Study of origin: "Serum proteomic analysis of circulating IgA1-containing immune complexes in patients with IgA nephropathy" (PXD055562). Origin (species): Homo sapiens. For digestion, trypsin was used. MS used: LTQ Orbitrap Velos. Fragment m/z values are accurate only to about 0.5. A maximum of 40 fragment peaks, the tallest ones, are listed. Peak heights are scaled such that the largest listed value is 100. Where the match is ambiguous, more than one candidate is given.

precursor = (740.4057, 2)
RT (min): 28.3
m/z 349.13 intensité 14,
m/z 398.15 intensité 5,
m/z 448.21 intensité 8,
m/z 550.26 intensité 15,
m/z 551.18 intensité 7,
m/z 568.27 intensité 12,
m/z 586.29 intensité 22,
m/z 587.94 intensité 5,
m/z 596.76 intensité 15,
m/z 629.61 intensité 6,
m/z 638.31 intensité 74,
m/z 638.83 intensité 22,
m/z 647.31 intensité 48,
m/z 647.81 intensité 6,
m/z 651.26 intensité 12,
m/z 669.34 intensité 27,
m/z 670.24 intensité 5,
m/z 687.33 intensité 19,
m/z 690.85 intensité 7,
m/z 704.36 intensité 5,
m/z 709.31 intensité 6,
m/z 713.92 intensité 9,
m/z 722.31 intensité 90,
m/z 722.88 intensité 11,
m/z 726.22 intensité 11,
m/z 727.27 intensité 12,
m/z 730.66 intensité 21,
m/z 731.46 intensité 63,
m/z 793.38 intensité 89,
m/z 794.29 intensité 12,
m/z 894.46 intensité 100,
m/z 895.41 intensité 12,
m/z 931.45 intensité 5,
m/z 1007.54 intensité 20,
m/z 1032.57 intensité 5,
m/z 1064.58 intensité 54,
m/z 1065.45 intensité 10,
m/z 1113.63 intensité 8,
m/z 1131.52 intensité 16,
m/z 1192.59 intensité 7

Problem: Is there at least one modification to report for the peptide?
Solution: The answer is no.

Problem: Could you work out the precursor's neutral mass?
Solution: Using (m/z − 1.00728) × 2, the mass is 1478.797 Da.

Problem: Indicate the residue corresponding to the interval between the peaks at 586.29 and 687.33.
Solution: With a residue mass of 101.05, threonine (T) matches the gap of 101.04.

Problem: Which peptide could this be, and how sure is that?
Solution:
* VSTQGLTPFTVTTK (near certain, 99%)

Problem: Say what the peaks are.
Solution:
349.13 y3
448.21 y4
793.38 y7
894.46 y8
1007.54 y9
1064.58 y10
1192.59 y11
596.76 y11++
647.31 y12++
690.85 y13++
586.29 b6
687.33 b7
931.45 b9
1032.57 b10
1131.52 b11
587.94 y11-H2O++
638.31 y12-H2O++
398.15 b4-H2O
568.27 b6-H2O
669.34 b7-H2O
1113.63 b11-H2O
731.46 parent-H2O++
794.29 y7 isotope
895.41 y8 isotope
1065.45 y10 isotope

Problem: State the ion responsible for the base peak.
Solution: The ion y8 accounts for m/z 894.46: the last 8 residues (TPFTVTTK), charge 1+.

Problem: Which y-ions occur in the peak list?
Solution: y3, y4, y7, y8, y9, y10, y11, y12 and y13.

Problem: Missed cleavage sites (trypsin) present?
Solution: None.